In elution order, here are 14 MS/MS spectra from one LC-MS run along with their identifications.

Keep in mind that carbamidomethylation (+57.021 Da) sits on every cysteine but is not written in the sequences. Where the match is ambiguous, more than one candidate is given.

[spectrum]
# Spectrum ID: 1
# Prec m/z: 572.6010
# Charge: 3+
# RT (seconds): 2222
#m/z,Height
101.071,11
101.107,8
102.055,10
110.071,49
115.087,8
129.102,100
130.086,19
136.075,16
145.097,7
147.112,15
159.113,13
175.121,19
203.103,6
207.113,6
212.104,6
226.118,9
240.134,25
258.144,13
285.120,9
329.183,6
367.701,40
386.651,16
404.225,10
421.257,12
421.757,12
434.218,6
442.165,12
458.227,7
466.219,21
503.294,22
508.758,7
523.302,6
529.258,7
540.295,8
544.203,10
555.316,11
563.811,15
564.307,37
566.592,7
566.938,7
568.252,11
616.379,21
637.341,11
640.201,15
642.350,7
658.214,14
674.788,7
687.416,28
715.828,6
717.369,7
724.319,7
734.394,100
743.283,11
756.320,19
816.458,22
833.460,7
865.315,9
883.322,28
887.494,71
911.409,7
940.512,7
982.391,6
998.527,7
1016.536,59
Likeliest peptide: EM(+15.99)HEDPQVPNYGKR (fairly high, 90%)
Precursor error: +4.6 ppm
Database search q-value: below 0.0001
Marked peaks: {"101.07": "immonium Q", "101.11": "immonium K", "102.06": "a1", "110.07": "immonium H", "136.08": "immonium Y", "175.12": "y1", "367.70": "y6²⁺", "442.17": "b7²⁺", "523.30": "y4", "566.59": "prec-H2O³⁺", "637.34": "y5", "640.20": "b5-H2O", "658.21": "b5", "717.37": "y6-NH3", "734.39": "y6", "833.46": "y7", "865.32": "b7-H2O", "883.32": "b7", "982.39": "b8"}

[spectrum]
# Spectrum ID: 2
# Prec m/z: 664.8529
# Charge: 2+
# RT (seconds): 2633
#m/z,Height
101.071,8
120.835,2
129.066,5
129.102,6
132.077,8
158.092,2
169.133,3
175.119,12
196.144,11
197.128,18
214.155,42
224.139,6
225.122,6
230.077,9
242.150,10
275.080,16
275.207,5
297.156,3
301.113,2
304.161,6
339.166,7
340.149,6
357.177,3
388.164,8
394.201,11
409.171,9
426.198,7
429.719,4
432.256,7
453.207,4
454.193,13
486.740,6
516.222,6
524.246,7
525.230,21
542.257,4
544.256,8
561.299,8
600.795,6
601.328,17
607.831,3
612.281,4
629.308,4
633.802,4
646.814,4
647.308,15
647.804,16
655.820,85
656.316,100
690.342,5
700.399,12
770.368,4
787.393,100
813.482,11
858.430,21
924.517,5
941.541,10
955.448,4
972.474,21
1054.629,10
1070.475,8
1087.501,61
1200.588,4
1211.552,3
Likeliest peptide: NCLQIVGPGDKK (fairly high, 90%)
Precursor error: -0.4 ppm
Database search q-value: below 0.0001
Marked peaks: {"101.07": "immonium Q", "129.10": "y1-H2O", "275.08": "b2", "275.21": "y2", "388.16": "b3", "516.22": "b4", "601.33": "y6", "607.83": "y11²⁺", "612.28": "b5-NH3", "629.31": "b5", "700.40": "y7", "813.48": "y8", "924.52": "y9-NH3", "941.54": "y9", "1054.63": "y10"}

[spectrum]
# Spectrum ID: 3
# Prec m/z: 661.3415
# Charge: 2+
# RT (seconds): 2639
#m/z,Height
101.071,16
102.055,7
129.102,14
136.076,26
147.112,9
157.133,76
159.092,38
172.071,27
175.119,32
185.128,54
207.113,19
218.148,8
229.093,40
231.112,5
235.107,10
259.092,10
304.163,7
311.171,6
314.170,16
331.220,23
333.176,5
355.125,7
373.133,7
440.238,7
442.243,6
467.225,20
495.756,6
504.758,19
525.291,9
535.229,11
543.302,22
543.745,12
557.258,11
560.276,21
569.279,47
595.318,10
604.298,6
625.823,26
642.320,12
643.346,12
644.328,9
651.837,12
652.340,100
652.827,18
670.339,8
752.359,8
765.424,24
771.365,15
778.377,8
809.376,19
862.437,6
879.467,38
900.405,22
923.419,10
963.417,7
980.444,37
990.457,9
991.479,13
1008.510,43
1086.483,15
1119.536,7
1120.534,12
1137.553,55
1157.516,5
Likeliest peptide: ALEENIGKYER (high, 99%)
Precursor error: +0.8 ppm
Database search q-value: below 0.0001
Marked peaks: {"102.06": "immonium E", "136.08": "immonium Y", "157.13": "a2", "175.12": "y1", "185.13": "b2", "259.09": "internal EE", "304.16": "y2", "314.17": "b3", "355.13": "internal EEN-H2O", "373.13": "internal EEN", "440.24": "y7²⁺", "467.23": "y3", "495.76": "y8-H2O²⁺", "504.76": "y8²⁺", "557.26": "b5", "560.28": "y9-H2O²⁺", "569.28": "y9²⁺", "595.32": "y4", "625.82": "y10²⁺", "652.34": "y5", "652.83": "prec-NH3²⁺", "670.34": "b6", "765.42": "y6", "862.44": "y7-NH3", "879.47": "y7", "991.48": "y8-NH3", "1008.51": "y8", "1119.54": "y9-H2O", "1120.53": "y9-NH3", "1137.55": "y9"}
Likely co-fragmented peptide: NGGLGNGGTNFDAK (2+, m/z 661.31): y1 147.11, b2 172.07, y2 218.15, b3 229.09, y3 333.18, y7 752.36, y8 809.38, y9 923.42, y10 980.44

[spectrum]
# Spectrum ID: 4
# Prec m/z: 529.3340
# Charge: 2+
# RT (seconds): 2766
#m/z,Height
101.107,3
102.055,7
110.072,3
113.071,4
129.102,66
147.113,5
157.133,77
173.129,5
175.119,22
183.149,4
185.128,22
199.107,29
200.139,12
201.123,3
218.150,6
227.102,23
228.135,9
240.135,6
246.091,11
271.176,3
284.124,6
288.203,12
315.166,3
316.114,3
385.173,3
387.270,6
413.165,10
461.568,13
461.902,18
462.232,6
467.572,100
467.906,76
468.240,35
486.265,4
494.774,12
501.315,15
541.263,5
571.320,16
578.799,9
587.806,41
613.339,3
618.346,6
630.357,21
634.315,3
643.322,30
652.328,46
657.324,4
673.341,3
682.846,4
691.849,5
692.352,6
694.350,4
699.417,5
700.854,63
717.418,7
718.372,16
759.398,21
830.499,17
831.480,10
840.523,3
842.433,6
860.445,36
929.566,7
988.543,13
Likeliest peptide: KVIVAITDAK (fairly high, 90%)
Precursor error: -0.8 ppm
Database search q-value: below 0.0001
Protein's organism: Bacteroides intestinalis
Marked peaks: {"101.11": "a1", "129.10": "y1-H2O", "147.11": "y1", "200.14": "y2-H2O", "201.12": "y2-NH3", "218.15": "y2", "315.17": "y3-H2O", "618.35": "y6", "717.42": "y7", "830.50": "y8", "840.52": "b8", "929.57": "y9"}
Likely co-fragmented peptide: ALPEGEKTEENVLR (3+, m/z 528.94): y1 175.12, b2 185.13, y2 288.20, y3 387.27, y4 501.32, y5 630.36, y6 759.40, y7 860.45, y8 988.54

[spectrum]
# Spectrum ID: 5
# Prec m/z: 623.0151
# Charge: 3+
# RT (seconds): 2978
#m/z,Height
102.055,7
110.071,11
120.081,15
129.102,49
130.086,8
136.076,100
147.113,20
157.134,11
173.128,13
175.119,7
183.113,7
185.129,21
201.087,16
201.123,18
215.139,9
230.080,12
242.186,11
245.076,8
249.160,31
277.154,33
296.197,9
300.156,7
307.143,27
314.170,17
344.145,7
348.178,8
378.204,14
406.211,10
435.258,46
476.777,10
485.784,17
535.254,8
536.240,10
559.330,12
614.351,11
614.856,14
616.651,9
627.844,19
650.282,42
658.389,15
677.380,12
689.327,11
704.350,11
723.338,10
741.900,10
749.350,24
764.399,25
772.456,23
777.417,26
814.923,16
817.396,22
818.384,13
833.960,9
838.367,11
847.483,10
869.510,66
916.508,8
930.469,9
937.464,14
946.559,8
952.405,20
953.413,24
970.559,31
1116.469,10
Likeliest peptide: VTIAEVTDGTGAVKHQIK (fairly high, 90%)
Precursor error: +1.3 ppm
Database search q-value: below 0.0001
Marked peaks: {"102.06": "immonium E", "110.07": "immonium H", "129.10": "y1-H2O", "130.09": "y1-NH3", "147.11": "y1", "173.13": "a2", "183.11": "b2-H2O", "201.12": "b2", "242.19": "y2-H2O", "296.20": "b3-H2O", "627.84": "y12²⁺", "677.38": "y13²⁺", "741.90": "y14²⁺", "777.42": "y15²⁺", "833.96": "y16²⁺"}
Likely co-fragmented peptide: TGAHEQVDNYVDEVCK (3+, m/z 621.94): y2 307.14, y3 406.21, y4 535.25, y5 650.28, b7 723.34, y6 749.35, b8 838.37, b9 952.41

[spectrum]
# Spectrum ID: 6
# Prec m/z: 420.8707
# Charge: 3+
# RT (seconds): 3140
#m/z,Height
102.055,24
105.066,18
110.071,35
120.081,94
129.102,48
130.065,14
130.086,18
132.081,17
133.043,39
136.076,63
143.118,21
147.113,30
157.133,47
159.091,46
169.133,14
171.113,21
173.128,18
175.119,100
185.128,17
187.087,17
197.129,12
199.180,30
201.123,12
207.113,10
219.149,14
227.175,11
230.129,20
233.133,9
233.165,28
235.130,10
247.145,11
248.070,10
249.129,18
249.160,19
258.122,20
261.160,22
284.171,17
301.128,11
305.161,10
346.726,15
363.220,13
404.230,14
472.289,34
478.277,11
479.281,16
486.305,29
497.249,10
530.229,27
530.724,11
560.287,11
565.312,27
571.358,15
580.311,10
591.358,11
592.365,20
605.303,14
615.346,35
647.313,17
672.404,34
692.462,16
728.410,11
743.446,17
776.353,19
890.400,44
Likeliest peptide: LAWNESFEHK (high, 99%)
Precursor error: -2.5 ppm
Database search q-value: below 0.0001
Marked peaks: {"102.06": "immonium E", "110.07": "immonium H", "120.08": "immonium F", "129.10": "y1-H2O", "130.09": "y1-NH3", "147.11": "y1", "157.13": "a2", "159.09": "immonium W", "185.13": "b2", "207.11": "y3²⁺", "284.17": "y2", "530.23": "y8-NH3²⁺", "560.29": "y4", "647.31": "y5", "776.35": "y6", "890.40": "y7"}

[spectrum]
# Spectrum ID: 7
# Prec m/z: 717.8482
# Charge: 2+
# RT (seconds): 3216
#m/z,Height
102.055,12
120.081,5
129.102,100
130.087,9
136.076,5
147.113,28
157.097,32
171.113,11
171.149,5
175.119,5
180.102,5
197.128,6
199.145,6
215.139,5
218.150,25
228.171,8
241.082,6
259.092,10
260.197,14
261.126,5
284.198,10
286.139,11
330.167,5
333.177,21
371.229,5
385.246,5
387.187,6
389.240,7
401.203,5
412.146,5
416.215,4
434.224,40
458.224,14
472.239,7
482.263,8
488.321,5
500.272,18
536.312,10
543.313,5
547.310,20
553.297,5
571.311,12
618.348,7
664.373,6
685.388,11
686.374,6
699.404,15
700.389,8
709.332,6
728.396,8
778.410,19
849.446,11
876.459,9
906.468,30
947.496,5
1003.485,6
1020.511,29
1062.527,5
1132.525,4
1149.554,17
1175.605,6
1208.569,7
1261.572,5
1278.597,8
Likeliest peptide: GVEENGANQFEIK (high, 99%)
Precursor error: +2.2 ppm
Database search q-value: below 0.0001
Marked peaks: {"102.06": "immonium E", "120.08": "immonium F", "129.10": "a2", "130.09": "y1-NH3", "147.11": "y1", "157.10": "b2", "241.08": "internal EE-H2O", "259.09": "internal EE", "260.20": "y2", "286.14": "b3", "371.23": "y3-H2O", "389.24": "y3", "536.31": "y4", "664.37": "y5", "709.33": "prec-NH3²⁺", "778.41": "y6", "849.45": "y7", "906.47": "y8", "1003.49": "y9-NH3", "1020.51": "y9", "1132.53": "y10-NH3", "1149.55": "y10", "1261.57": "y11-NH3", "1278.60": "y11"}

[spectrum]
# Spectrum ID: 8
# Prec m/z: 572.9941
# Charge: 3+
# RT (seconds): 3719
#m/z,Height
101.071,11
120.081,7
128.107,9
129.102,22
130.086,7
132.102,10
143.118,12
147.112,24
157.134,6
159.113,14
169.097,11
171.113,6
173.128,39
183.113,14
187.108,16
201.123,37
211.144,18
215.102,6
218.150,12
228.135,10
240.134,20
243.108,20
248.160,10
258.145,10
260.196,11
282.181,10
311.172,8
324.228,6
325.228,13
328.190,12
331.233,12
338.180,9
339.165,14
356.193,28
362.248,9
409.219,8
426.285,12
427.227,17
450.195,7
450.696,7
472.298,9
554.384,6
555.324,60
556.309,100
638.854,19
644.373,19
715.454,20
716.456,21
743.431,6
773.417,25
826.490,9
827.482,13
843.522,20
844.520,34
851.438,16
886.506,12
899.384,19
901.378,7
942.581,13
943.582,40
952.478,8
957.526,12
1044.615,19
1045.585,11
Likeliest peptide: LPAFTDDIEAIKAAIK at M+1 (fairly high, 85%)
Marked peaks: {"120.08": "immonium F", "129.10": "y1-H2O", "130.09": "y1-NH3", "147.11": "y1", "211.14": "b2", "260.20": "y2", "282.18": "b3", "331.23": "y3", "843.52": "y8", "844.52": "y8 13C"}

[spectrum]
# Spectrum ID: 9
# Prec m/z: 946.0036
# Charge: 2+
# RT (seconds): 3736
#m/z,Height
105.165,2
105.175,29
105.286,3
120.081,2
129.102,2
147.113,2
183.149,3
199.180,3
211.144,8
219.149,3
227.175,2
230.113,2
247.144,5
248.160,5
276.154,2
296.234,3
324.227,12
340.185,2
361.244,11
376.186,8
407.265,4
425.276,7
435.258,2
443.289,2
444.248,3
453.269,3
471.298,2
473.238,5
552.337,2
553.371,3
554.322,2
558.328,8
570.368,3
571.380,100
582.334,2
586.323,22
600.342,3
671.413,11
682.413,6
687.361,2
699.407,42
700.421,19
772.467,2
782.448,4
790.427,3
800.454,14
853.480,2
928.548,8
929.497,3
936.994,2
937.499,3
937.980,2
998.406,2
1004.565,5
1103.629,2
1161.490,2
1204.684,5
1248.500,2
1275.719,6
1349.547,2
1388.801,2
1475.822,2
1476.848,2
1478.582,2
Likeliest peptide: GETQSLATVTLGTKLDEK (fairly high, 90%)
Precursor error: -1.0 ppm
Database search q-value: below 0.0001
Protein's organism: Bacteroides intestinalis
Marked peaks: {"129.10": "y1-H2O", "147.11": "y1", "276.15": "y2", "790.43": "y7", "936.99": "prec-H2O²⁺", "937.50": "prec-NH3²⁺", "1004.57": "y9", "1103.63": "y10", "1204.68": "y11", "1275.72": "y12", "1388.80": "y13", "1475.82": "y14"}

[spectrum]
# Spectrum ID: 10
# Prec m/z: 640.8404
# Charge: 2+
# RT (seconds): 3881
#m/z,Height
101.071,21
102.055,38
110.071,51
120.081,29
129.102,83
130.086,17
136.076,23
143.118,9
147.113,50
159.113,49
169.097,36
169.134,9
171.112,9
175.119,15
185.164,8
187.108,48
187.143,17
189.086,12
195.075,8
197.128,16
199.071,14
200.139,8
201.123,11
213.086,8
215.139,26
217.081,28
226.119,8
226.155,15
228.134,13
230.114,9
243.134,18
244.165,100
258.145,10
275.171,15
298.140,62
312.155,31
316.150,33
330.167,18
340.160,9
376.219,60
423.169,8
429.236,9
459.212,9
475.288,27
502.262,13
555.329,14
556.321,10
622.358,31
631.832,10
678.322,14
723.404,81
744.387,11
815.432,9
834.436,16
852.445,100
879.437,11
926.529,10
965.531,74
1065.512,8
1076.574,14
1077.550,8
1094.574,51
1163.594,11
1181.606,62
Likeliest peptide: VSELETFVTQK (high, 99%)
Precursor error: +0.2 ppm
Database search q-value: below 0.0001
Protein's organism: Bacteroides intestinalis
Marked peaks: {"101.07": "immonium Q", "102.06": "immonium E", "120.08": "immonium F", "129.10": "y1-H2O", "130.09": "y1-NH3", "147.11": "y1", "159.11": "a2", "169.10": "b2-H2O", "187.11": "b2", "189.09": "internal SE-CO", "199.07": "internal SE-H2O", "201.12": "internal VT", "215.14": "internal EL-CO", "217.08": "internal SE", "230.11": "internal TQ", "243.13": "internal EL", "258.15": "y2-NH3", "275.17": "y2", "298.14": "b3-H2O", "312.16": "internal SEL-H2O", "316.15": "b3", "330.17": "internal SEL", "376.22": "y3", "429.24": "b4", "459.21": "internal SELE", "475.29": "y4", "622.36": "y5", "631.83": "prec-H2O²⁺", "723.40": "y6", "834.44": "y7-H2O", "852.45": "y7", "965.53": "y8", "1077.55": "y9-NH3", "1094.57": "y9", "1163.59": "y10-H2O", "1181.61": "y10"}

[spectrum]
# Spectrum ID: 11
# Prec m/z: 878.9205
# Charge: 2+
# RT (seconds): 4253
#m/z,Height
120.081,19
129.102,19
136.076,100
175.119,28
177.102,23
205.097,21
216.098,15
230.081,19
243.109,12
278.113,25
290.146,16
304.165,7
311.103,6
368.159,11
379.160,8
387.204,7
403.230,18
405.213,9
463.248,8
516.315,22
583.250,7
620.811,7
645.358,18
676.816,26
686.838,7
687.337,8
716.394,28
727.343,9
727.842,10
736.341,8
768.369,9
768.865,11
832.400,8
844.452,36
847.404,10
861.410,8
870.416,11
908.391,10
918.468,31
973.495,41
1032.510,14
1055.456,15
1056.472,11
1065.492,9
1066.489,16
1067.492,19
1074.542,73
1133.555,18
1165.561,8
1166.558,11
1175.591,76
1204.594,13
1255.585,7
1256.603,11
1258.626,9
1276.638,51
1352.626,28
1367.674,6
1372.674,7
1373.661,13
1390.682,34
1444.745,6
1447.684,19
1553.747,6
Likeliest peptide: FGVTPSIFGDASDCRK (high, 99%)
Precursor error: +0.8 ppm
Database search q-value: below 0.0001
Protein's organism: Bacteroides intestinalis
Marked peaks: {"120.08": "immonium F", "129.10": "y1-H2O", "177.10": "a2", "205.10": "b2", "304.17": "b3", "387.20": "b4-H2O", "405.21": "b4", "463.25": "y3", "676.82": "y12²⁺", "727.34": "y13²⁺", "727.84": "y13²⁺ 13C", "736.34": "y6", "768.37": "y14-NH3²⁺", "768.87": "y14-NH3²⁺ 13C", "908.39": "y8", "1055.46": "y9", "1255.59": "y11", "1352.63": "y12"}

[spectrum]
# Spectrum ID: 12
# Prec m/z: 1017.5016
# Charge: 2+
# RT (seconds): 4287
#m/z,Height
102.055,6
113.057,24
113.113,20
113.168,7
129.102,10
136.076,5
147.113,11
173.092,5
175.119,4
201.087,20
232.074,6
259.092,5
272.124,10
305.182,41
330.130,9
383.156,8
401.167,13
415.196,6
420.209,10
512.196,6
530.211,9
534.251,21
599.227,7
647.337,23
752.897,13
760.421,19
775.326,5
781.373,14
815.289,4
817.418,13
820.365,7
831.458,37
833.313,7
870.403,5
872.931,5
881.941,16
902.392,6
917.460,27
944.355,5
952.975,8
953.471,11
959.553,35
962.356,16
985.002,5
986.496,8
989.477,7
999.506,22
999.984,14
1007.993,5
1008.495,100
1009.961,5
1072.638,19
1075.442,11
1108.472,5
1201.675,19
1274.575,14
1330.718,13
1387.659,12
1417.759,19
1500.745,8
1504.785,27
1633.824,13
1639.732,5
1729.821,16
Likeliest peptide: EAAEESSEEIKALLNDGTK (high, 99%)
Precursor error: +4.2 ppm
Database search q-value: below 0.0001
Protein's organism: Bacteroides intestinalis
Marked peaks: {"102.06": "a1", "129.10": "y1-H2O", "147.11": "y1", "173.09": "a2", "201.09": "b2", "259.09": "internal EE", "272.12": "b3", "305.18": "y3", "330.13": "internal AEE", "383.16": "b4-H2O", "401.17": "b4", "420.21": "y4", "512.20": "b5-H2O", "530.21": "b5", "534.25": "y5", "599.23": "b6-H2O", "647.34": "y6", "752.90": "y14²⁺", "760.42": "y7", "817.42": "y15²⁺", "831.46": "y8", "833.31": "b8", "872.93": "y16-H2O²⁺", "881.94": "y16²⁺", "917.46": "y17²⁺", "944.36": "b9-H2O", "952.98": "y18²⁺", "953.47": "y18²⁺ 13C", "959.55": "y9", "962.36": "b9", "1008.50": "prec-H2O²⁺", "1072.64": "y10", "1075.44": "b10", "1201.68": "y11", "1274.58": "b12", "1330.72": "y12", "1387.66": "b13", "1417.76": "y13", "1500.75": "b14", "1504.79": "y14", "1633.82": "y15", "1729.82": "b16"}

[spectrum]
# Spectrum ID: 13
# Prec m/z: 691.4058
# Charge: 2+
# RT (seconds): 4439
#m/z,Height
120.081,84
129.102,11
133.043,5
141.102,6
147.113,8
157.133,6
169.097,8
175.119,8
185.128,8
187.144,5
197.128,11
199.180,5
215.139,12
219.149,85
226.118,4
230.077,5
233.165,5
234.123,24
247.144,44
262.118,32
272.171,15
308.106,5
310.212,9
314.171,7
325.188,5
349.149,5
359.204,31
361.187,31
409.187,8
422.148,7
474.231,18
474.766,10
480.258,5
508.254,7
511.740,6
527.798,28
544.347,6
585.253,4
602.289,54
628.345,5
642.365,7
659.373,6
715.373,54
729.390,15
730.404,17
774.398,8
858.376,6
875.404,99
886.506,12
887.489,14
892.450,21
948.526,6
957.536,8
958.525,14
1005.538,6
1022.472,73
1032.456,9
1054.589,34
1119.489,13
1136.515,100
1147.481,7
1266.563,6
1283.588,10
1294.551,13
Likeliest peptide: ITIPAGVADGQVIK (fairly high, 90%)
Precursor error: -0.4 ppm
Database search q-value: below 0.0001
Marked peaks: {"129.10": "y1-H2O", "147.11": "y1", "187.14": "a2", "197.13": "b2-H2O", "215.14": "b2", "310.21": "b3-H2O", "527.80": "y11²⁺", "544.35": "y5", "659.37": "y6", "730.40": "y7", "886.51": "y9", "957.54": "y10", "1005.54": "b11-H2O", "1054.59": "y11"}
Likely co-fragmented peptide: VFNFCIQDSPR (2+, m/z 691.83): y1 175.12, b2 247.14, y2 272.17, y3 359.20, b3 361.19, y4 474.23, b4 508.25, y5 602.29, y6 715.37, y7 875.40, y8 1022.47, y9 1136.52, y10 1283.59

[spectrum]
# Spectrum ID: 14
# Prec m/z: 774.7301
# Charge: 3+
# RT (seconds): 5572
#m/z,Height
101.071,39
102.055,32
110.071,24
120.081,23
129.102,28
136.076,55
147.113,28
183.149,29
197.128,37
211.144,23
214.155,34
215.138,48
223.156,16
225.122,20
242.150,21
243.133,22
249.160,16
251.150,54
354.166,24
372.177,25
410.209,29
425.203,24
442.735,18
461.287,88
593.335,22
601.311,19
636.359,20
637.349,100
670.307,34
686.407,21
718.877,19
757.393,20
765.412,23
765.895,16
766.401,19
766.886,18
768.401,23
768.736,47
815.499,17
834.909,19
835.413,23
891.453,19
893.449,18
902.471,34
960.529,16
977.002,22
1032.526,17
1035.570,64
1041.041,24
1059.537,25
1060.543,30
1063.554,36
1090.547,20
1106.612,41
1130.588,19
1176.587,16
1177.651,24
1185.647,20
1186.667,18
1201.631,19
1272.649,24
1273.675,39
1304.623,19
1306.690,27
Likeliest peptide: HLPIPQSEIDAAQGTLIQNNY (fairly high, 90%)
Precursor error: +1.4 ppm
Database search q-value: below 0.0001
Marked peaks: {"101.07": "immonium Q", "102.06": "immonium E", "110.07": "immonium H", "136.08": "immonium Y", "223.16": "a2", "251.15": "b2", "442.74": "b8-H2O²⁺", "461.29": "b4", "601.31": "b11²⁺", "670.31": "internal PQSEID", "686.41": "b6", "768.74": "prec-H2O³⁺", "902.47": "b8", "1032.53": "y9-H2O", "1130.59": "b10", "1201.63": "b11", "1272.65": "b12"}

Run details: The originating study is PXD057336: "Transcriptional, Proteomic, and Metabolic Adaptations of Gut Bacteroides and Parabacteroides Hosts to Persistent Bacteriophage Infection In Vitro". Proteolytic enzyme: trypsin. These are HCD spectra acquired on Orbitrap Exploris 480.